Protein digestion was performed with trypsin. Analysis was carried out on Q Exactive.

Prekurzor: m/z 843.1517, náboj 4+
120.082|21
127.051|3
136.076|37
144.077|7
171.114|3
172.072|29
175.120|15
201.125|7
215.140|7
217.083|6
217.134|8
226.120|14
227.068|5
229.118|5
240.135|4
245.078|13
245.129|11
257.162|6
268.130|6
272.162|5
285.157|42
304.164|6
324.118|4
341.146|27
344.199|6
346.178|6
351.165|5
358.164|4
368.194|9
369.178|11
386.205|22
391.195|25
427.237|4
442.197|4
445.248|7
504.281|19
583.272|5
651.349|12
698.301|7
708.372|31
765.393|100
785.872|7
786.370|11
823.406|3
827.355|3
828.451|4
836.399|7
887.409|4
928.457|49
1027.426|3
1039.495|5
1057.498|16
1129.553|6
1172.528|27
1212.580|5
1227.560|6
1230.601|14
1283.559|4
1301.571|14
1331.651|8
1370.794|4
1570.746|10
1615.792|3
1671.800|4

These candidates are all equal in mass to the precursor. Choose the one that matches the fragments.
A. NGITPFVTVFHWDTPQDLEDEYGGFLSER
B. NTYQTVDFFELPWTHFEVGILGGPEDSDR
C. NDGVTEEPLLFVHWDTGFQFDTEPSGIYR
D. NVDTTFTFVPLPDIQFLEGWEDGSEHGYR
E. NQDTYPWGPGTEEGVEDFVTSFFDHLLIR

Select A (NGITPFVTVFHWDTPQDLEDEYGGFLSER). Matching the b and y ions to the spectrum gives 15 for A, 1 for B, 2 for C, 1 for D and 1 for E.

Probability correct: 99%
Labelled peaks: 120.082 imm. F, 136.076 imm. Y, 144.077 a2, 171.114 internal-GI, 172.072 b2, 175.120 y1, 201.125 internal-VT, 215.140 internal-IT, 217.083 internal-DT, 217.134 internal-PF-CO, 226.120 internal-PQ, 227.068 internal-ED-H2O, 229.118 internal-DL, 245.078 internal-ED, 245.129 internal-PF, 257.162 a3, 268.130 b3-NH3, 272.162 internal-GIT, 285.157 b3, 304.164 y2, 341.146 internal-PQD, 344.199 internal-PFV, 346.178 y6-NH3 2+, 358.164 internal-DLE, 368.194 b4-H2O, 369.178 b4-NH3, 386.205 b4, 391.195 y3, 442.197 internal-DTPQ, 445.248 internal-TPFV, 504.281 y4, 583.272 internal-PQDLE, 651.349 y5, 698.301 internal-PQDLED, 708.372 y6, 765.393 y7, 928.457 y8, 1039.495 y9-H2O, 1057.498 y9, 1172.528 y10, 1283.559 y11-H2O, 1301.571 y11, 1615.792 b14